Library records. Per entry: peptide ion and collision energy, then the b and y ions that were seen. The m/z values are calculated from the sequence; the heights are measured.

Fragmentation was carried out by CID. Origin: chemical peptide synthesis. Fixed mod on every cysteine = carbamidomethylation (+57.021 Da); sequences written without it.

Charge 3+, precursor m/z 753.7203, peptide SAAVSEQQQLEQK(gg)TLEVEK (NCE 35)
mz:230.114 int:60 "b(3)"
mz:276.155 int:10 "y(2)"
mz:329.182 int:120 "b(4)"
mz:359.703 int:10 "y(6)(2+)"
mz:375.224 int:20 "y(3)"
mz:416.214 int:20 "b(5)"
mz:480.772 int:20 "y(7)(2+)"
mz:504.266 int:40 "y(4)"
mz:544.801 int:40 "y(8)(2+)"
mz:545.257 int:70 "b(6)"
mz:609.322 int:120 "y(9)(2+)"
mz:617.350 int:50 "y(5)"
mz:665.864 int:120 "y(10)(2+)"
mz:673.315 int:70 "b(7)"
mz:718.398 int:130 "y(6)"
mz:729.894 int:120 "y(11)(2+)"
mz:771.381 int:20 "b(13)(2+)"
mz:793.923 int:110 "y(12)(2+)"
mz:801.374 int:30 "b(8)"
mz:821.905 int:50 "b(14)(2+)"
mz:857.952 int:110 "y(13)(2+)"
mz:878.447 int:70 "b(15)(2+)"
mz:922.473 int:320 "y(14)(2+)"
mz:929.432 int:50 "b(9)"
mz:942.969 int:30 "b(16)(2+)"
mz:960.536 int:30 "y(7)"
mz:965.989 int:1000 "y(15)(2+)"
mz:992.503 int:50 "b(17)(2+)"
mz:1015.524 int:570 "y(16)(2+)"
mz:1042.516 int:50 "b(10)"
mz:1051.042 int:420 "y(17)(2+)"
mz:1057.024 int:50 "b(18)(2+)"
mz:1086.561 int:10 "y(18)(2+)"
mz:1088.595 int:40 "y(8)"
mz:1171.559 int:10 "b(11)"

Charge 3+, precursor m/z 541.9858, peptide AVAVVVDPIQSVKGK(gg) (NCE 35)
mz:171.113 int:90 "b(2)"
mz:242.150 int:130 "b(3)"
mz:318.177 int:30 "y(2)"
mz:341.218 int:200 "b(4)"
mz:380.719 int:50 "y(6)(2+)"
mz:440.287 int:240 "b(5)"
mz:446.272 int:40 "y(3)"
mz:485.788 int:240 "y(8)(2+)"
mz:592.835 int:430 "y(10)(2+)"
mz:632.373 int:70 "y(5)"
mz:642.370 int:780 "y(11)(2+)"
mz:654.382 int:20 "b(7)"
mz:691.904 int:380 "y(12)(2+)"
mz:727.422 int:1000 "y(13)(2+)"
mz:751.435 int:10 "b(8)"
mz:760.431 int:60 "y(6)"
mz:864.519 int:20 "b(9)"
mz:970.568 int:20 "y(8)"

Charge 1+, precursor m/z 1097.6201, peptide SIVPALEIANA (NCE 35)
mz:517.262 int:20 "y(5)"
mz:581.366 int:90 "b(6)"
mz:630.346 int:30 "y(6)"
mz:710.408 int:250 "b(7)"
mz:798.436 int:1000 "y(8)"
mz:823.492 int:400 "b(8)"
mz:894.529 int:520 "b(9)"
mz:897.504 int:250 "y(9)"
mz:1008.572 int:500 "b(10)"
mz:1010.588 int:30 "y(10)"

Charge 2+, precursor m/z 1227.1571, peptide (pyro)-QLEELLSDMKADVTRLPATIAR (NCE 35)
mz:354.166 int:10 "b(3)"
mz:483.209 int:70 "b(4)"
mz:596.293 int:80 "b(5)"
mz:628.378 int:110 "y(6)"
mz:642.375 int:10 "y(12)(2+)"
mz:706.423 int:30 "y(13)(2+)"
mz:709.377 int:50 "b(6)"
mz:741.462 int:120 "y(7)"
mz:771.943 int:1000 "y(14)(2+)"
mz:796.409 int:20 "b(7)"
mz:829.456 int:30 "y(15)(2+)"
mz:856.930 int:10 "b(15)(2+)"
mz:872.972 int:20 "y(16)(2+)"
mz:897.563 int:30 "y(8)"
mz:911.436 int:10 "b(8)"
mz:929.514 int:30 "y(17)(2+)"
mz:986.056 int:200 "y(18)(2+)"
mz:998.611 int:20 "y(9)"
mz:1042.476 int:20 "b(9)"
mz:1050.578 int:150 "y(19)(2+)"
mz:1097.679 int:320 "y(10)"
mz:1115.099 int:20 "y(20)(2+)"
mz:1140.101 int:20 "b(21)(2+)"
mz:1170.571 int:40 "b(10)"
mz:1171.641 int:20 "y(21)(2+)"
mz:1212.706 int:20 "y(11)"
mz:1241.608 int:30 "b(11)"
mz:1283.743 int:20 "y(12)"
mz:1356.635 int:300 "b(12)"
mz:1712.852 int:40 "b(15)"
mz:1825.936 int:40 "b(16)"
mz:1994.026 int:10 "b(18)"

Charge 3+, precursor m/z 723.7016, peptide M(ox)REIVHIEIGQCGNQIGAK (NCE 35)
mz:275.171 int:120 "y(3)"
mz:304.144 int:10 "b(2)"
mz:315.682 int:10 "y(6)(2+)"
mz:388.255 int:90 "y(4)"
mz:391.703 int:690 "b(6)(2+)"
mz:424.208 int:20 "y(8)(2+)"
mz:433.186 int:20 "b(3)"
mz:448.245 int:350 "b(7)(2+)"
mz:488.237 int:20 "y(9)(2+)"
mz:512.766 int:1000 "b(8)(2+)"
mz:516.314 int:50 "y(5)"
mz:546.270 int:80 "b(4)"
mz:569.308 int:660 "b(9)(2+)"
mz:573.290 int:160 "y(11)(2+)"
mz:597.819 int:390 "b(10)(2+)"
mz:630.357 int:90 "y(6)"
mz:637.812 int:50 "y(12)(2+)"
mz:645.339 int:460 "b(5)"
mz:661.848 int:270 "b(11)(2+)"
mz:687.378 int:440 "y(7)"
mz:694.354 int:130 "y(13)(2+)"
mz:741.863 int:130 "b(12)(2+)"
mz:762.883 int:70 "y(14)(2+)"
mz:770.374 int:70 "b(13)(2+)"
mz:782.398 int:310 "b(6)"
mz:812.417 int:50 "y(15)(2+)"
mz:827.395 int:110 "b(14)(2+)"
mz:847.409 int:350 "y(8)"
mz:868.959 int:30 "y(16)(2+)"
mz:891.425 int:330 "b(15)(2+)"
mz:895.482 int:100 "b(7)"
mz:933.481 int:80 "y(17)(2+)"
mz:947.967 int:400 "b(16)(2+)"
mz:975.468 int:180 "y(9)"
mz:976.477 int:200 "b(17)(2+)"
mz:1011.996 int:180 "b(18)(2+)"
mz:1024.524 int:80 "b(8)"
mz:1032.489 int:810 "y(10)"
mz:1137.609 int:60 "b(9)"
mz:1145.573 int:360 "y(11)"
mz:1194.630 int:20 "b(10)"
mz:1274.616 int:260 "y(12)"
mz:1322.688 int:10 "b(11)"
mz:1387.700 int:50 "y(13)"

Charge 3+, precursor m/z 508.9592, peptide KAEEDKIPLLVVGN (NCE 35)
mz:190.082 int:140 "y(2)"
mz:289.151 int:310 "y(3)"
mz:388.219 int:100 "y(4)"
mz:407.719 int:60 "b(7)(2+)"
mz:456.245 int:10 "b(8)(2+)"
mz:501.303 int:40 "y(5)"
mz:569.329 int:200 "b(10)(2+)"
mz:573.251 int:10 "b(5)"
mz:618.864 int:1000 "b(11)(2+)"
mz:668.398 int:860 "b(12)(2+)"
mz:696.909 int:510 "b(13)(2+)"
mz:701.346 int:20 "b(6)"
mz:711.440 int:50 "y(7)"

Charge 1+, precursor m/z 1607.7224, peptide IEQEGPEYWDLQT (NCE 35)
mz:557.257 int:10 "b(5)"
mz:662.314 int:20 "y(5)"
mz:783.352 int:60 "b(7)"
mz:825.378 int:40 "y(6)"
mz:946.415 int:180 "b(8)"
mz:954.420 int:10 "y(7)"
mz:1051.473 int:110 "y(8)"
mz:1108.495 int:260 "y(9)"
mz:1132.495 int:380 "b(9)"
mz:1237.537 int:100 "y(10)"
mz:1247.521 int:360 "b(10)"
mz:1360.606 int:630 "b(11)"
mz:1365.596 int:200 "y(11)"
mz:1488.664 int:1000 "b(12)"
mz:1494.638 int:10 "y(12)"